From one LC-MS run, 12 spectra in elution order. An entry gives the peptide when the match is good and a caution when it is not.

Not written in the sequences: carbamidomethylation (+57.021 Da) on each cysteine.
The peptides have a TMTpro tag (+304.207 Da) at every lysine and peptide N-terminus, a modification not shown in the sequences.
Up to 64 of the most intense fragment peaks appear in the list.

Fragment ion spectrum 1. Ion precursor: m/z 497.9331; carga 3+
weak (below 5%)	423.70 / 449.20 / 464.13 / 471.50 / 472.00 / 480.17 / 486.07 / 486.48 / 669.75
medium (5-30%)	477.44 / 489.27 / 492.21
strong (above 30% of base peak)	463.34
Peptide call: not identified
Neutral mass: 1490.777 Da

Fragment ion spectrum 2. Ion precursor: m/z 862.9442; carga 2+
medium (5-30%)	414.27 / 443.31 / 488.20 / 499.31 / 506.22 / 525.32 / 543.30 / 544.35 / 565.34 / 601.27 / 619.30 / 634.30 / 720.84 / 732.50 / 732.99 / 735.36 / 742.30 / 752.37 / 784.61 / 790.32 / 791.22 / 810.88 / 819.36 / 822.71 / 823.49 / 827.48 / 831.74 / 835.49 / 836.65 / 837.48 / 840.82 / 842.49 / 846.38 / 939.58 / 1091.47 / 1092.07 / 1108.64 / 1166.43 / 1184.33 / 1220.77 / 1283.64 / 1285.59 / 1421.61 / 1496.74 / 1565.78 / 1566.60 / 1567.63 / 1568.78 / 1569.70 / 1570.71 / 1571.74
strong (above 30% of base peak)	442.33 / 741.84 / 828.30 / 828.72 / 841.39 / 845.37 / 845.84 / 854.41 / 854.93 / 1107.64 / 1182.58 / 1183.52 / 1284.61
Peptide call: HTPFFNNYRPQ
How sure: confident, 98%
Error: -1.0 ppm | Protein: Elongation factor Tu (tuf, A0A291QDM5) | Neutral mass: 1723.874 Da | Order taken from the database: P3-F5, N6-Q11
Marked peaks: {"791.22": "y6", "1182.58": "y9", "1283.64": "y10", "442.33": "b1", "543.30": "b2", "525.32": "b2-18", "414.27": "a1", "854.41": "precursor-18^2", "854.93": "precursor-17^2", "443.31": "b1 iso1", "544.35": "b2 iso1"}

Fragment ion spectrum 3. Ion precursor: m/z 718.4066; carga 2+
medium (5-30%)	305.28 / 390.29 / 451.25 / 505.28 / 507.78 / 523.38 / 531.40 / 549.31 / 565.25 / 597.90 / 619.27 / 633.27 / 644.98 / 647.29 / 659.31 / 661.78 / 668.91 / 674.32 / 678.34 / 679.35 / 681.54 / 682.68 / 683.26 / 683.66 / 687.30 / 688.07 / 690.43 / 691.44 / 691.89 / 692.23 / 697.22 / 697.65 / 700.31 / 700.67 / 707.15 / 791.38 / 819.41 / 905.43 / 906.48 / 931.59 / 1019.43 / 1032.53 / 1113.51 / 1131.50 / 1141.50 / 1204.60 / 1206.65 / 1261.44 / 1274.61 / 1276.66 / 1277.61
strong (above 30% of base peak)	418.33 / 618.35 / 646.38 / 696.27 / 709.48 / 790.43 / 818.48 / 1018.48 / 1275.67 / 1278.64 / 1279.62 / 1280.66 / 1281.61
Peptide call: LLDGDLTTAGR
How sure: confident, 99%
Error: -1.1 ppm | Protein: FHA domain-containing protein (KY5_1113c, A0A291Q319) | Neutral mass: 1434.799 Da | Order taken from the database: G4-D5, T8-A9, G10-R11
Marked peaks: {"505.28": "y5", "618.35": "y6", "790.43": "y8", "905.43": "y9", "1018.48": "y10", "418.33": "b1", "531.40": "b2", "646.38": "b3", "818.48": "b5", "931.59": "b6", "1032.53": "b7", "1204.60": "b9", "390.29": "a1", "709.48": "precursor-18^2", "619.27": "y6 iso1", "647.29": "b3 iso1", "791.38": "y8 iso1", "819.41": "b5 iso1", "906.48": "y9 iso1", "1019.43": "y10 iso1"}

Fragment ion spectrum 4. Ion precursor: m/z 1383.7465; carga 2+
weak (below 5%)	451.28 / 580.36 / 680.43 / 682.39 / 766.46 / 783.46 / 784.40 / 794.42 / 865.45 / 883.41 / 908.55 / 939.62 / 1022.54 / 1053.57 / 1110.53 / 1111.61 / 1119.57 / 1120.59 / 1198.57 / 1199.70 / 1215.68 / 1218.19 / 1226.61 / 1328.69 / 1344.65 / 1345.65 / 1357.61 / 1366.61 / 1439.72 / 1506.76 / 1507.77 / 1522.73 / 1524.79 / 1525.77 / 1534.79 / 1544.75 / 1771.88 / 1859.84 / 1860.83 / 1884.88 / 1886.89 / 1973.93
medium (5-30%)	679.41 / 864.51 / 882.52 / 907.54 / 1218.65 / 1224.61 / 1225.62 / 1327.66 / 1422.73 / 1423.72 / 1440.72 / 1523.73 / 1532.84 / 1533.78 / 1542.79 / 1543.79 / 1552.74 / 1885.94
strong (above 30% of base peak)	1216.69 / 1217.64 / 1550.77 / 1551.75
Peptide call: YTLTVGGGGNPTQPPDIDVEK
How sure: confident, 99%
Error: +1.9 ppm | Protein: Bifunctional protein (KY5_1314c, A0A291Q3Z8) | Neutral mass: 2765.478 Da | Order taken from the database: Y1-L3, P11-T12
Marked peaks: {"451.28": "y1", "580.36": "y2", "679.41": "y3", "794.42": "y4", "907.54": "y5", "1022.54": "y6", "1119.57": "y7", "1216.69": "y8", "1344.65": "y9", "1542.79": "y11", "1884.88": "y16", "682.39": "b3", "783.46": "b4", "882.52": "b5", "939.62": "b6", "1053.57": "b8", "1110.53": "b9", "1224.61": "b10", "1422.73": "b12", "1550.77": "b13", "1859.84": "b16", "1198.57": "y8-18", "1199.70": "y8-17", "1327.66": "y9-17", "1525.77": "y11-17", "864.51": "b5-18", "1532.84": "b13-18", "1533.78": "b13-17", "1522.73": "a13", "680.43": "y3 iso1", "784.40": "b4 iso1", "883.41": "b5 iso1", "908.55": "y5 iso1", "1120.59": "y7 iso1", "1217.64": "y8 iso1", "1328.69": "y9-17 iso1", "1345.65": "y9 iso1", "1423.72": "b12 iso1", "1534.79": "b13-17 iso1"}

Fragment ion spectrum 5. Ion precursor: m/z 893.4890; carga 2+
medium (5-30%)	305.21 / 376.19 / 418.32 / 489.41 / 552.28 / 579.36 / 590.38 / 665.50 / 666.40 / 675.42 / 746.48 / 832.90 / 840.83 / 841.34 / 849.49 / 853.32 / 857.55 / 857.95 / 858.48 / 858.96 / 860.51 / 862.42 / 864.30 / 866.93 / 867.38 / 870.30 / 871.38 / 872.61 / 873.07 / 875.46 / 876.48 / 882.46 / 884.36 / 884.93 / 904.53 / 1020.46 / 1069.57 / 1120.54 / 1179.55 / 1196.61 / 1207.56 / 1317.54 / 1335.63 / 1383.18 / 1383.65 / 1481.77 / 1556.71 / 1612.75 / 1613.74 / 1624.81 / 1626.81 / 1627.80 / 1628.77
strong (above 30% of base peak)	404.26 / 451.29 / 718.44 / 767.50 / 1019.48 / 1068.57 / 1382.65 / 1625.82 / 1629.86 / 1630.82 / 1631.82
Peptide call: VWQWDTSQK
How sure: confident, 99%
Error: -4.0 ppm | Protein: Putative secreted protease (KY5_3060c, A0A291Q939) | Neutral mass: 1784.963 Da | Order taken from the database: none
Marked peaks: {"451.29": "y1", "579.36": "y2", "666.40": "y3", "767.50": "y4", "882.46": "y5", "1068.57": "y6", "1196.61": "y7", "1382.65": "y8", "404.26": "b1", "590.38": "b2", "718.44": "b3", "904.53": "b4", "1019.48": "b5", "1120.54": "b6", "1207.56": "b7", "1335.63": "b8", "864.30": "y5-18", "1317.54": "b8-18", "376.19": "a1", "1179.55": "y7-17 or a7", "884.36": "precursor-18^2", "1020.46": "b5 iso1", "1069.57": "y6 iso1"}

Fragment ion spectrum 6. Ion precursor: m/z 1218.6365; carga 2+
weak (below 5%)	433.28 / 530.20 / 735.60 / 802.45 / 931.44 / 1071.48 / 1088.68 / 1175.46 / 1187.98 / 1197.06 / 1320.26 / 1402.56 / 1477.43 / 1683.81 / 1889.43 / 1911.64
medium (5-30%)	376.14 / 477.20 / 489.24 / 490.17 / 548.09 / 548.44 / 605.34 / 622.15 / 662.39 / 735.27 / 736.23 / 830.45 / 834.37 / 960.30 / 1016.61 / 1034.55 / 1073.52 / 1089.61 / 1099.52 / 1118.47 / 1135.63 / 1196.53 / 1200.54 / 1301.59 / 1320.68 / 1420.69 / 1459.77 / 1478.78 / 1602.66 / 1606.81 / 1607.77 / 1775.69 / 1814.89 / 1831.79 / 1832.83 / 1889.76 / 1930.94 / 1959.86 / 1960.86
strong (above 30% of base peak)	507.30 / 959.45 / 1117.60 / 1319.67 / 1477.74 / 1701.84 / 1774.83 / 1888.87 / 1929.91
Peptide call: ATAGGPAEGTPSTSLVLDQFGR
How sure: confident, 99%
Error: -1.3 ppm | Neutral mass: 2435.258 Da | Order taken from the database: P6-A7, P11-S12, S14-L15, Q19-R22
Marked peaks: {"507.30": "y4", "622.15": "y5", "735.27": "y6", "834.37": "y7", "1034.55": "y9", "1135.63": "y10", "1319.67": "y12", "1420.69": "y13", "1477.74": "y14", "1606.81": "y15", "1774.83": "y17", "1831.79": "y18", "1888.87": "y19", "1959.86": "y20", "376.14": "b1", "477.20": "b2", "548.44": "b3", "605.34": "b4", "662.39": "b5", "830.45": "b7", "959.45": "b8", "1117.60": "b10", "1301.59": "b12", "1602.66": "b15", "1701.84": "b16", "1929.91": "b18", "489.24": "y4-18", "1459.77": "y14-18", "530.20": "b3-18", "1099.52": "b10-18", "1196.53": "b11-18", "1683.81": "b16-18", "802.45": "a7", "931.44": "a8", "1089.61": "a10", "1814.89": "b17 or y18-17", "960.30": "b8 iso1", "1118.47": "b10 iso1", "1478.78": "y14 iso1", "1607.77": "y15 iso1", "1775.69": "y17 iso1", "1832.83": "y18 iso1", "1930.94": "b18 iso1", "1960.86": "y20 iso1"}

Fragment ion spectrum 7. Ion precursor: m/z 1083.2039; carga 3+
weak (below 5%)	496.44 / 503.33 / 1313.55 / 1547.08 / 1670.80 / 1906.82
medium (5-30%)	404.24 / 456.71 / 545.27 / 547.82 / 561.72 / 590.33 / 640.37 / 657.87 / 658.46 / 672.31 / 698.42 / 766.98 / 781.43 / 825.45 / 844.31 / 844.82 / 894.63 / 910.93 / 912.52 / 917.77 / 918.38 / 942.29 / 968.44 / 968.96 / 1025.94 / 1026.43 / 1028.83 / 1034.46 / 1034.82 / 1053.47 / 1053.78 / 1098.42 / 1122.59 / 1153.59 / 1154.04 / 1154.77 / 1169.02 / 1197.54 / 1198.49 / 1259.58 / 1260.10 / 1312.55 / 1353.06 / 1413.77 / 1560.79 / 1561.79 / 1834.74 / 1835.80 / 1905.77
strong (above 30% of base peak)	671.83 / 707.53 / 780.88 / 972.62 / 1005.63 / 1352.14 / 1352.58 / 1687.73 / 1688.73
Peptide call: VVHANSPIGYAFPYDDVRPDGQPDVSGA
How sure: confident, 99%
Error: -0.2 ppm | Protein: GH64 domain-containing protein (KY5_7068c, A0A291QKP8) | Neutral mass: 3246.590 Da | Order taken from the database: A4-N5, P7-I8, P13-Y14, P19-D20, G21-Q22, P23-D24, S26-G27
Marked peaks: {"545.27": "y6", "942.29": "y10", "1098.42": "y11", "1197.54": "y12", "1312.55": "y13", "1687.73": "y16", "844.31": "y16^2", "1834.74": "y17", "918.38": "y17^2", "1905.77": "y18", "1169.02": "y22^2", "404.24": "b1", "503.33": "b2", "640.37": "b3", "825.45": "b5", "912.52": "b6", "456.71": "b6^2", "1122.59": "b8", "561.72": "b8^2", "590.33": "b9^2", "671.83": "b10^2", "1413.77": "b11", "707.53": "b11^2", "1560.79": "b12", "780.88": "b12^2", "910.93": "b14^2", "968.44": "b15^2", "1153.59": "b18^2", "1259.58": "b20^2", "1352.58": "b22^2", "972.62": "b24^3", "1005.63": "b25^3", "1053.47": "b27^3", "1025.94": "b16^2 or y19-18^2", "1034.82": "y19^2 or b26^3", "1198.49": "y12 iso1", "1313.55": "y13 iso1", "1561.79": "b12 iso1", "1688.73": "y16 iso1", "1835.80": "y17 iso1", "1906.82": "y18 iso1"}

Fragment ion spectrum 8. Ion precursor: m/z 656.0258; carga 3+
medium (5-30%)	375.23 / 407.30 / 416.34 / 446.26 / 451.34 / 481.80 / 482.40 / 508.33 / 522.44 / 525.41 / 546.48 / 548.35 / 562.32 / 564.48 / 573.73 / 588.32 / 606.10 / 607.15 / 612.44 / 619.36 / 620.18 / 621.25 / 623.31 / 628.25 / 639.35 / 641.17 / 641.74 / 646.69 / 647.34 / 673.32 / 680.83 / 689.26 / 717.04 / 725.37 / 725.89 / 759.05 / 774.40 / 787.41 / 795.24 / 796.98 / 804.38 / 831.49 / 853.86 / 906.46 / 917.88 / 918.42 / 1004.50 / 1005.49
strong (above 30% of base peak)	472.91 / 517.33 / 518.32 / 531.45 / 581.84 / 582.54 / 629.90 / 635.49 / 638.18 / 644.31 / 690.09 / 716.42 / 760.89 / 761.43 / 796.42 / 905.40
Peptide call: SGLVTSLVTDTAAADQL
How sure: probable, 90%
Error: -1.8 ppm | Protein: Putative transcriptional regulator (KY5_1245c, A0A291Q423) | Neutral mass: 1965.056 Da | Order taken from the database: S1-L3, V4-L7, D15-L17
Marked peaks: {"375.23": "y3", "446.26": "y4", "517.33": "y5", "588.32": "y6", "689.26": "y7", "804.38": "y8", "905.40": "y9", "1004.50": "y10", "562.32": "b3", "531.45": "b8^2", "581.84": "b9^2", "690.09": "b11^2", "725.37": "b12^2", "760.89": "b13^2", "796.42": "b14^2", "831.49": "b6-18", "716.42": "b12-18^2", "906.46": "y9 iso1", "1005.49": "y10 iso1"}

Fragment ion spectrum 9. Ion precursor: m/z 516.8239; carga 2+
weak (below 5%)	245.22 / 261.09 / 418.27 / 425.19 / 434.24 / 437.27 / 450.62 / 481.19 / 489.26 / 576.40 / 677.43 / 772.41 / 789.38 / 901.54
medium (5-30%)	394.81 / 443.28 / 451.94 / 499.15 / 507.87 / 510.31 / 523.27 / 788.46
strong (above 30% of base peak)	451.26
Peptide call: FAPPALL
How sure: probable, 95%
Error: -0.7 ppm | Neutral mass: 1031.633 Da | Order taken from the database: F1-A2, P3-A5
Marked peaks: {"245.22": "y2", "510.31": "y5", "523.27": "b2", "788.46": "b5", "901.54": "b6", "507.87": "precursor-18^2", "789.38": "b5 iso1"}

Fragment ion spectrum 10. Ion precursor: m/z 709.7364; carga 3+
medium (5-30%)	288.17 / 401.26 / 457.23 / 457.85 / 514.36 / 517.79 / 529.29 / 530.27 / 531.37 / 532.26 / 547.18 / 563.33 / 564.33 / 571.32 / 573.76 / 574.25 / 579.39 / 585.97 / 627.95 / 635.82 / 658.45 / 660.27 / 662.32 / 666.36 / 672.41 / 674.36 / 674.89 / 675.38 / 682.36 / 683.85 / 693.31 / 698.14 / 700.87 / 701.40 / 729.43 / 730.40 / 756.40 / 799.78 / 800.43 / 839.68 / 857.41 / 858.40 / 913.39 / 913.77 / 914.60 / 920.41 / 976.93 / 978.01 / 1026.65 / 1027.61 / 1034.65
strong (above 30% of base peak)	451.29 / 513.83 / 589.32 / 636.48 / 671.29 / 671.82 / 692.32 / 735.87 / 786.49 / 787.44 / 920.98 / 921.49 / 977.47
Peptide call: LLPVDALDEAGAEQLLR
How sure: confident, 99%
Error: -1.6 ppm | Protein: AAA+ ATPase domain-containing protein (KY5_5107c, A0A291QFB1) | Neutral mass: 2126.187 Da | Order taken from the database: L1-L2, P3-V4, D5-A6
Marked peaks: {"288.17": "y2", "401.26": "y3", "529.29": "y4", "658.45": "y5", "729.43": "y6", "786.49": "y7", "857.41": "y8", "700.87": "y13^2", "531.37": "b2", "913.77": "b6", "1026.65": "b7", "513.83": "b7^2", "571.32": "b8^2", "635.82": "b9^2", "671.82": "b10^2", "735.87": "b12^2", "800.43": "b13^2", "920.98": "b15^2", "977.47": "b16^2", "530.27": "y4 iso1", "532.26": "b2 iso1", "730.40": "y6 iso1"}

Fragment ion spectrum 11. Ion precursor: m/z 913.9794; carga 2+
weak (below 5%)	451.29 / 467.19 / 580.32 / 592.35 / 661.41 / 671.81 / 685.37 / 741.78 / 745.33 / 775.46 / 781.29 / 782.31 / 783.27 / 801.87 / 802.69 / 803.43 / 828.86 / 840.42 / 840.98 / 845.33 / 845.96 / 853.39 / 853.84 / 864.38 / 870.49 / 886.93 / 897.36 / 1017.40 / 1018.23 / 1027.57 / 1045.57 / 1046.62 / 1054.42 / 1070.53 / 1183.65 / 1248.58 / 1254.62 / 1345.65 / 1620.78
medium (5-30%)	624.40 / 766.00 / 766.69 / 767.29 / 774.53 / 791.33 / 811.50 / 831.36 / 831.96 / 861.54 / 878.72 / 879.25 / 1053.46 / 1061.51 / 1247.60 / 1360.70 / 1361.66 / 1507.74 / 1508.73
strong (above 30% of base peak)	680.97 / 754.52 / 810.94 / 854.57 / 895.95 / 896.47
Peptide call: INEIDGDWLFLST
How sure: probable, 90%
Error: +1.1 ppm | Protein: Iron(III) dicitrate transport system, periplasmic iron-binding protein FecB (KY5_3421, A0A291Q9R6) | Neutral mass: 1825.944 Da | Order taken from the database: I1-E3, D5-D7, S12-T13
Marked peaks: {"467.19": "y4", "580.32": "y5", "1053.46": "y9", "661.41": "b3", "774.53": "b4", "1061.51": "b7", "1247.60": "b8", "1360.70": "b9", "1507.74": "b10", "1620.78": "b11", "861.54": "a5", "775.46": "b4 iso1", "1054.42": "y9 iso1", "1248.58": "b8 iso1", "1361.66": "b9 iso1", "1508.73": "b10 iso1"}

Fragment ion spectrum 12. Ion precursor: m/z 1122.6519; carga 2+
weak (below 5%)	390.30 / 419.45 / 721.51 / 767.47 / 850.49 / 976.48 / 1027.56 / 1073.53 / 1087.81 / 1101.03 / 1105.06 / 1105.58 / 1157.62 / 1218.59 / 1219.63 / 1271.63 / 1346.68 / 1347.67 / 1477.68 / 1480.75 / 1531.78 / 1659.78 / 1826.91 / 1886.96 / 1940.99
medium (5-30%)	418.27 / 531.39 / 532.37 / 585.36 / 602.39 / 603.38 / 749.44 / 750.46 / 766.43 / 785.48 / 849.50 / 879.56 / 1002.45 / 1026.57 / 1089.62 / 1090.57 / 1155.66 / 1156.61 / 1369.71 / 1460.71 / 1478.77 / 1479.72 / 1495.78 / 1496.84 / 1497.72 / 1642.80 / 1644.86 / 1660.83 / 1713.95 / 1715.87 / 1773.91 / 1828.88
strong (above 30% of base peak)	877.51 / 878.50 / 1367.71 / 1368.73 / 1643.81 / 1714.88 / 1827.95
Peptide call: LLAFQPDEQIAEILAIR
How sure: confident, 99%
Error: +1.9 ppm | Protein: DNA gyrase subunit A (gyrA, A0ABY3WC00) | Neutral mass: 2243.289 Da | Order taken from the database: P6-D7, A11-E12, I13-R17
Marked peaks: {"585.36": "y5", "785.48": "y7", "1026.57": "y9", "1155.66": "y10", "1367.71": "y12", "1495.78": "y13", "1713.95": "y15", "1826.91": "y16", "418.27": "b1", "531.39": "b2", "602.39": "b3", "749.44": "b4", "877.51": "b5", "1089.62": "b7", "1218.59": "b8", "1346.68": "b9", "1659.78": "b12", "1477.68": "y13-18", "1478.77": "y13-17", "390.30": "a1", "721.51": "a4", "849.50": "a5", "1642.80": "y14 or b12-17", "419.45": "b1 iso1", "532.37": "b2 iso1", "603.38": "b3 iso1", "750.46": "b4 iso1", "878.50": "b5 iso1", "1479.72": "y13-17 iso1"}

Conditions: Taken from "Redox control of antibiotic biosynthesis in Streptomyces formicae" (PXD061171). The sample material stems from Streptomyces formicae. Sample conditions: material: whole-cell biomass; medium: SFM agar; time: 5 days growth. The protease used was trypsin. Instrument = Orbitrap Eclipse; fragmentation = CID. MS2 resolution: low (0.5 m/z tolerance).